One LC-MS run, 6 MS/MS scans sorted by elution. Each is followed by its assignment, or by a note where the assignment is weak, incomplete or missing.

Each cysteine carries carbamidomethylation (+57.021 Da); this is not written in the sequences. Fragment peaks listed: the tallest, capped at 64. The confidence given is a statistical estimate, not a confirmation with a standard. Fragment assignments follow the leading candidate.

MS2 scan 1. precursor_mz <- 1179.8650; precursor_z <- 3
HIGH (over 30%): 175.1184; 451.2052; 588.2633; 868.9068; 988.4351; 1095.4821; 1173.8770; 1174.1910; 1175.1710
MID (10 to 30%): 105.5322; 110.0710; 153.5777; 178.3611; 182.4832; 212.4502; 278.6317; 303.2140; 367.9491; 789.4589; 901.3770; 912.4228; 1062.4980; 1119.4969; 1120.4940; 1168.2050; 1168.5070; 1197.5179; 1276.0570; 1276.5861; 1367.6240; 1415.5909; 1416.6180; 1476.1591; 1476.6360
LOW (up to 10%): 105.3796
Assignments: immonium H at 110.0710; y1 at 175.1184; y2 at 303.2140; b5 at 451.2052; b6 at 588.2633; y16^2 at 868.9068; b18^2 at 901.3770; y17^2 at 912.4228; b10 at 988.4351; y21^2 at 1119.4969; p-H2O^3 at 1173.8770; p-NH3^3 at 1174.1910; y10 at 1197.5179; y12 at 1367.6240; b14 at 1415.5909
Leading candidate: GGQAHHGTQNPSQDQGNSPSGKGLSSQCSN(+0.98)TEKR (confidence 45%) or GGQAHHGTQNPSQDQGNSPSGKGLSSQ(+0.98)CSNTEKR (confidence 35%)
Source protein: Semenogelin-2 (SEMG2, Q02383) | Protein positions: 132-165 | Species: Homo sapiens | Neutral mass: 3536.573 Da

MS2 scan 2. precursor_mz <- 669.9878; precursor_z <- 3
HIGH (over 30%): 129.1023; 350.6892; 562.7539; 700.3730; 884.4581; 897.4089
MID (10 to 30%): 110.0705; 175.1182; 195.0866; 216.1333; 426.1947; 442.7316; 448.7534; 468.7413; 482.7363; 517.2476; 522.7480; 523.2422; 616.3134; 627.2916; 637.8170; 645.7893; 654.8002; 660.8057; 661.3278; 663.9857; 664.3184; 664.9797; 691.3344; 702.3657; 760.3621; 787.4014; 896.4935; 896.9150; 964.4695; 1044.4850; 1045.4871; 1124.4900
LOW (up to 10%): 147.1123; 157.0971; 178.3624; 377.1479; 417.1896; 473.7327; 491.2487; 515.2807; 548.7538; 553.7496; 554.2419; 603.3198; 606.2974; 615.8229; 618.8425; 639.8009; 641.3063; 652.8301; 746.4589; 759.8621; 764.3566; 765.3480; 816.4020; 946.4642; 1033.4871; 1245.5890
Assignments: nothing assigned
Leading candidate: unassigned
Neutral mass: 2006.942 Da

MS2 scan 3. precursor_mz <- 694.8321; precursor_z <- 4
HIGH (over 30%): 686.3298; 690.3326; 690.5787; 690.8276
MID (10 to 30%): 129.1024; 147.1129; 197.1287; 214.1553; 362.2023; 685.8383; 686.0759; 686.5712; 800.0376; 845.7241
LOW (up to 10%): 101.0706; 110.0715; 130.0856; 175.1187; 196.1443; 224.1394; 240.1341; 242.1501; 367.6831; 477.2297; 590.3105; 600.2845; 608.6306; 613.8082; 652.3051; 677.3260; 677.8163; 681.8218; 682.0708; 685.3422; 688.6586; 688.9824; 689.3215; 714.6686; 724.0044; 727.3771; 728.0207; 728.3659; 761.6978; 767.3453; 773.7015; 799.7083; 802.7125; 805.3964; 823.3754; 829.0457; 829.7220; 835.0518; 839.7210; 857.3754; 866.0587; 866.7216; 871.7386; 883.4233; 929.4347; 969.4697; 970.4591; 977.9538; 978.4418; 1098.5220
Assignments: a1 at 101.0706; immonium H at 110.0715; y1-H2O at 129.1024; y1-NH3 at 130.0856; y1 at 147.1129; a2 at 214.1553; b2-H2O at 224.1394; b2 at 242.1501; y3 at 362.2023; b6-NH3^2 at 367.6831; y4 at 477.2297; y5 at 590.3105; y10^2 at 613.8082; y17^3 at 652.3051; p-H2O^4 at 690.3326; p-NH3^4 at 690.5787; p-NH3^4 iso1 at 690.8276; y6 at 727.3771; y19^3 at 728.0207; b14-NH3^2 at 767.3453; y20^3 at 773.7015; y21^3 at 802.7125; b7-NH3 at 805.3964; y22^3 at 845.7241; y23^3 at 883.4233; y16^2 at 929.4347; y8 at 969.4697; y17^2 at 977.9538; y9 at 1098.5220
Leading candidate: QLESHRAPGPSTCQ(+0.98)KENQHLDSQK (confidence 80%) or QLESHRAPGPSTCQKEN(+0.98)QHLDSQK (confidence 5%)
Source protein: A-kinase anchor protein 4 (AKAP4, Q5JQC9) | Protein positions: 600-623 | Species: Homo sapiens | Neutral mass: 2775.299 Da

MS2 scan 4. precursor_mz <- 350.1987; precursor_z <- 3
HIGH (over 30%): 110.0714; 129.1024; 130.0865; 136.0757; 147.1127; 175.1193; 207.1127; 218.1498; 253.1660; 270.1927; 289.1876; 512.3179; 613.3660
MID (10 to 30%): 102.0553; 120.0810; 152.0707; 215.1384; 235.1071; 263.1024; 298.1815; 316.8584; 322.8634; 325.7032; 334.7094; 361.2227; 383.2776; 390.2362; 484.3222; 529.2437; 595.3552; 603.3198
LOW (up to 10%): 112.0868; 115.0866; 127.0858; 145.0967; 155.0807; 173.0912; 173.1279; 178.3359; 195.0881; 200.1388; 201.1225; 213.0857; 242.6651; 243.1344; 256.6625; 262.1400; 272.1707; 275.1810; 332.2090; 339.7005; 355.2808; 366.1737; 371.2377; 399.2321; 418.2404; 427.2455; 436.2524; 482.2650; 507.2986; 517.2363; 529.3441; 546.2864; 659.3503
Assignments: immonium E at 102.0553; immonium R-NH3 at 112.0868; b2-NH3^2 at 127.0858; y1-H2O at 129.1024; y1-NH3 at 130.0865; y3^2 at 145.0967; y1 at 147.1127; y2-H2O at 200.1388; y2-NH3 at 201.1225; y2 at 218.1498; b2-NH3 at 253.1660; b4^2 at 256.6625; b2 at 270.1927; y3 at 289.1876; a3 at 355.2808; b3 at 383.2776; y4 at 390.2362; RLE internal at 399.2321; a4 at 484.3222; b4 at 512.3179; b5-CH4SO at 595.3552; b5 at 659.3503
Leading candidate: LRLEM(+15.99)TAAK (confidence 99%)
Calculated mass: 1047.5747 Da | Bonds covered: 7 of 8 | Source protein: A-kinase anchor protein 4 (AKAP4, Q5JQC9) | Protein positions: 175-183 | Species: Homo sapiens | Neutral mass: 1047.574 Da | Termini: one end was not made by the enzyme

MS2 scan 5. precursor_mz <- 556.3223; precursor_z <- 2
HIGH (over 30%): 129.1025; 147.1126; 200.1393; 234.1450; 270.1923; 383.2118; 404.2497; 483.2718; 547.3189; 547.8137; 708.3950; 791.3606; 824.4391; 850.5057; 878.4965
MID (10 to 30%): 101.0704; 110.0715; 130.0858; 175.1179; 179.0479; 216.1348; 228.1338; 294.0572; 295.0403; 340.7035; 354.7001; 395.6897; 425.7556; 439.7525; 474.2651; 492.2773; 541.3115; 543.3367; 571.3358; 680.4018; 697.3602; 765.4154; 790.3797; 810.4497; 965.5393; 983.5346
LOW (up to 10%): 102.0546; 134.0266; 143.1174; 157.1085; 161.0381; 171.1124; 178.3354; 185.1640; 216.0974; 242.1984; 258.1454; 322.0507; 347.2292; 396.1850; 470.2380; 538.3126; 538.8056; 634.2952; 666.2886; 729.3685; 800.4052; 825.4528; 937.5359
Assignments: immonium H at 110.0715; y1-H2O at 129.1025; y1-NH3 at 130.0858; GL-CO internal at 143.1174; y1 at 147.1126; GL internal at 171.1124; y2-H2O at 216.1348; y2 at 234.1450; a2 at 242.1984; GLS internal at 258.1454; b2 at 270.1923; y3 at 347.2292; b5^2 at 354.7001; b6^2 at 383.2118; y4 at 404.2497; b7^2 at 439.7525; b8-H2O^2 at 474.2651; b8^2 at 483.2718; y5 at 541.3115; a4 at 543.3367; p-H2O^2 at 547.3189; p-NH3^2 at 547.8137; b4 at 571.3358; a5 at 680.4018; b5 at 708.3950; b6 at 765.4154; y7-H2O at 824.4391; a7 at 850.5057; b7 at 878.4965; y8-H2O at 937.5359; b8 at 965.5393
Leading candidate: RLW(+15.99)VHGLSK (confidence 75%)
Neutral mass: 1110.630 Da

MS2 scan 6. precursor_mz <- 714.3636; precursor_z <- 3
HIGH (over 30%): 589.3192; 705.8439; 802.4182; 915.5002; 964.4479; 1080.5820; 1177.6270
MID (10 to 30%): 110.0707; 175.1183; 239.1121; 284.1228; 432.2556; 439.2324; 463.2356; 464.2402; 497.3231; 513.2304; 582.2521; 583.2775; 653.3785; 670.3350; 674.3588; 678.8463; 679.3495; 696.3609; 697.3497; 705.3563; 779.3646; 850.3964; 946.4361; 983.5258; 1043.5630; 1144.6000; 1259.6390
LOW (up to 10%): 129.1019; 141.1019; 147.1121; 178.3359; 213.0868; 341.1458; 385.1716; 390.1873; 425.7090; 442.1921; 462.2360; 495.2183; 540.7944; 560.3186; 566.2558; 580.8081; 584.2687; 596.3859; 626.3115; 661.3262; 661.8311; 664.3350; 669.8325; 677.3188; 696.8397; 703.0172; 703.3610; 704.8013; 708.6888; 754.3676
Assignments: immonium H at 110.0707; y1-H2O at 129.1019; y1 at 147.1121; b2 at 239.1121; PQN(+0.98) internal at 341.1458; b7^2 at 390.1873; b8^2 at 425.7090; b4 at 439.2324; y4 at 497.3231; y10^2 at 540.7944; y11-NH3^2 at 580.8081; PPSGQD internal at 582.2521; PSGQDV internal at 584.2687; y11^2 at 589.3192; y5 at 596.3859; b6 at 664.3350; p-NH3^3 at 708.6888; b7 at 779.3646; b8 at 850.3964; b9-H2O at 946.4361; b9 at 964.4479; y9 at 983.5258; y10 at 1080.5820; y11 at 1177.6270
Leading candidate: HTLSPQN(+0.98)ANPPSGQDVPRPK (confidence 85%) or HTLSPQ(+0.98)NANPPSGQDVPRPK (confidence 10%)
Calculated mass: 2140.0661 Da | Bonds covered: 11 of 19 | Source protein: Isoform 3 of Calcium-binding tyrosine phosphorylation-regulated protein (CABYR, O75952-3) | Protein positions: 308-327 | Species: Homo sapiens | Neutral mass: 2140.069 Da

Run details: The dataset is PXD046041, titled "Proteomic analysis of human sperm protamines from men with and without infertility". Derived from Homo sapiens. The study assesses protamine isoforms and post-translational modifications in human sperm to find how they differ in infertile men with reduced sperm motility or low sperm count. Sperm from fertile normozoospermic men, infertile asthenozoospermic men and infertile oligoasthenoteratozoospermic men were analysed by top-down and bottom-up LC-MS. These bottom-up runs digest gel-isolated protamine bands with trypsin, chymotrypsin or elastase. Experimental condition: material: sperm; extract: acid-extracted protamines, gel bands of protamine 1 and 2. The proteins had been digested by trypsin. The mass spectrometer used for acquisition was Orbitrap Fusion Lumos.